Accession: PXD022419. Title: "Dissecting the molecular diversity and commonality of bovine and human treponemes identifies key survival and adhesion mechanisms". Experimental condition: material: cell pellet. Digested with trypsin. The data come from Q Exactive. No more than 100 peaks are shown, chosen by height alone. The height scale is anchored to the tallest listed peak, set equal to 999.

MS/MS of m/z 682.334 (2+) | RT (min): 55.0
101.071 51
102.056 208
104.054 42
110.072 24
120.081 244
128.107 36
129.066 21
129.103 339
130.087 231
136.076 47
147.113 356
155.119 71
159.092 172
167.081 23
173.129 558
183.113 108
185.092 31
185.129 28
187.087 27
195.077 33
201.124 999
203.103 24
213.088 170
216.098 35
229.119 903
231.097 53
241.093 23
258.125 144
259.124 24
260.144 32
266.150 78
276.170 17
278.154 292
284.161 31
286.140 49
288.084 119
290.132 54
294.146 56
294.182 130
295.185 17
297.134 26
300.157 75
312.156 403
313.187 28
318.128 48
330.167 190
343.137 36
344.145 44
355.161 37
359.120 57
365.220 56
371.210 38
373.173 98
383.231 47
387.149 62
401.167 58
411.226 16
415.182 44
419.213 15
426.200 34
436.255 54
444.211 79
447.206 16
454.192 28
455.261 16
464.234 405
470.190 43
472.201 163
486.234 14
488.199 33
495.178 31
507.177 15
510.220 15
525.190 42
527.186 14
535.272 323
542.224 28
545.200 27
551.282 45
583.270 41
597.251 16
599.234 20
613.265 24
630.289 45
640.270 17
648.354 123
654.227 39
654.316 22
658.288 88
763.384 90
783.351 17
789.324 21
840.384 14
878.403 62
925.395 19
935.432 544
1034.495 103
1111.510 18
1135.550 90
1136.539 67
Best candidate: VETVGDDIAWMK, confident, 99%
Molecular formula: C60H94N14O20S | Calculated monoisotopic mass: 1362.6490 Da | Bond coverage: 10 of 11 | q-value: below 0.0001 | Measured neutral mass: 1362.653 Da | Order taken from the database: V1-E2
Marked peaks: 102.06 -> imm. E; 104.05 -> imm. M; 129.10 -> y_1-H2O; 130.09 -> y_1-NH3; 147.11 -> y_1; 159.09 -> imm. W; 185.13 -> int. IA; 201.12 -> a_2; 203.10 -> int. ET-CO; 213.09 -> int. ET-H2O; 229.12 -> b_2; 231.10 -> int. ET; 258.13 -> int. AW; 260.14 -> y_2-H2O; 278.15 -> y_2; 288.08 -> int. GDD; 290.13 -> int. WM-CO; 300.16 -> int. DIA; 312.16 -> b_3-H2O; 318.13 -> int. WM; 330.17 -> b_3; 344.15 -> int. DDI; 371.21 -> int. IAW; 373.17 -> int. TVGD; 387.15 -> int. VGDD; 401.17 -> int. GDDI; 411.23 -> b_4-H2O; 415.18 -> int. DDIA; 447.21 -> y_3-NH3; 464.23 -> y_3; 486.23 -> int. DIAW; 535.27 -> y_4; 583.27 -> b_6-H2O; 648.35 -> y_5; 763.38 -> y_6; 878.40 -> y_7; 935.43 -> y_8; 1034.50 -> y_9; 1135.55 -> y_10